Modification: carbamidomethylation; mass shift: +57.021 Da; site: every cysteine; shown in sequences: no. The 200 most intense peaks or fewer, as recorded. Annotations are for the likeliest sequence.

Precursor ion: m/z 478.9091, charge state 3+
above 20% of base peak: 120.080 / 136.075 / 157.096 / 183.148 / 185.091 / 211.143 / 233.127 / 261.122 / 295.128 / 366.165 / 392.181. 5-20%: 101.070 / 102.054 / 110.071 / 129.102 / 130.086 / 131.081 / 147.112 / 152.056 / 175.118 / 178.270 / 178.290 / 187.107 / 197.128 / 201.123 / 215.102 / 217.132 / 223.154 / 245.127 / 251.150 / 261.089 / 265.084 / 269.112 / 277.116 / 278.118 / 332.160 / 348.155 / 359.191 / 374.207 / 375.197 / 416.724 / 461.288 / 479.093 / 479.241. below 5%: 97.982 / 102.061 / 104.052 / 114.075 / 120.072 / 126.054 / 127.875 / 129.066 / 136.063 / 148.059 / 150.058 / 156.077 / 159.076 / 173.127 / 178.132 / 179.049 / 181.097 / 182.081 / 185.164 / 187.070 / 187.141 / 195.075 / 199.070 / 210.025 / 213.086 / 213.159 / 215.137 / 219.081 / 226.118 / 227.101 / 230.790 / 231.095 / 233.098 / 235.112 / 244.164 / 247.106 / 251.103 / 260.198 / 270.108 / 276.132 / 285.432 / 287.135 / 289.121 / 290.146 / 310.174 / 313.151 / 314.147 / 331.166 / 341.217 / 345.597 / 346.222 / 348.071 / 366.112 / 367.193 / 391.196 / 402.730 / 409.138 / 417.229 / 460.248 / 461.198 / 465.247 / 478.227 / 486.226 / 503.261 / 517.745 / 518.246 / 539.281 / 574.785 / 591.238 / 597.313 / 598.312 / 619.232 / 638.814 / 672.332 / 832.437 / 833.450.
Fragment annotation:
* 110.071 = H immonium
* 129.102 = y1-H2O
* 147.112 = y1
* 130.086 = y1-NH3
* 416.724 = b8++
* 359.191 = y3
* 251.150 = b2
* 223.154 = a2
* 417.229 = b8++ M+1
* 486.226 = y9++
* 832.437 = b8
* 465.247 = b9++
* 539.281 = y5-CH4SO
* 367.193 = b7++
* 104.052 = M immonium
Best hit: HLGRPDGVPM[Oxidation]PDK (possible)
Measured neutral mass: 1433.705 Da

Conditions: Source organism: Homo sapiens. Conditions of this sample: material: conditioned medium; strain: leader subpopulation. The protein sample was treated with trypsin for digestion. Fragmentation by HCD; spectra measured on Thermo Orbitrap Fusion Lumos Tribrid.